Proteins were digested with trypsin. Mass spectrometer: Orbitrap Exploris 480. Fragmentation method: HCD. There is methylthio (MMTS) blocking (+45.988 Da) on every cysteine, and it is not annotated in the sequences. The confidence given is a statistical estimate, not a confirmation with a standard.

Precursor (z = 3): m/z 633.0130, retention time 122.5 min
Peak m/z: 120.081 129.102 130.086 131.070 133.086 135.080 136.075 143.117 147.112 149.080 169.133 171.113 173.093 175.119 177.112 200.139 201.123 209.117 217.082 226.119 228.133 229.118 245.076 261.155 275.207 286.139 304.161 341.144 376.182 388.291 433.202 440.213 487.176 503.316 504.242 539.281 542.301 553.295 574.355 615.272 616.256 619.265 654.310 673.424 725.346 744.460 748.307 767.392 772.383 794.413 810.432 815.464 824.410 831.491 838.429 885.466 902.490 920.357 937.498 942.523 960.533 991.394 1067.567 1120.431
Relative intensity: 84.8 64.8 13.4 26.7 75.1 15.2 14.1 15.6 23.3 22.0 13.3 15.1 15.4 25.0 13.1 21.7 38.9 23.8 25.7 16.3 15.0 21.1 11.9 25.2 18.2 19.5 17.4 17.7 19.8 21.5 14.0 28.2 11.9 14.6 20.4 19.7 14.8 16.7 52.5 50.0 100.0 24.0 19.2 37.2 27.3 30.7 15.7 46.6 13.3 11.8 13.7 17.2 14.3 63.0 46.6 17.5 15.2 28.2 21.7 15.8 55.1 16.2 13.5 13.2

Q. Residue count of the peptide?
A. 18 amino acid residues.

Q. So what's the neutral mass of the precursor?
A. It is 1896.017 Da, since (m/z − 1.00728) × 3 gives that value.

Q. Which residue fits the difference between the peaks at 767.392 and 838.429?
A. The two peaks differ by 71.037; this matches alanine (A), residue mass 71.037.

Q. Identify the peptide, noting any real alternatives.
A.
1. LPQDVVDAVESAVADLKK (99%)

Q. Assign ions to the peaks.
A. 147.112 [y1], 275.207 [y2], 388.291 [y3], 503.316 [y4], 574.355 [y5], 673.424 [y6], 744.460 [y7], 831.491 [y8], 960.533 [y9], 553.295 [b5], 767.392 [b7], 838.429 [b8], 937.498 [b9], 129.102 [y1-18], 130.086 [y1-17], 942.523 [y9-18], 810.432 [a8], 286.139 [int VDA], 341.144 [int PQD], 440.213 [int PQDV], 539.281 [int PQDVV], 654.310 [int PQDVVD]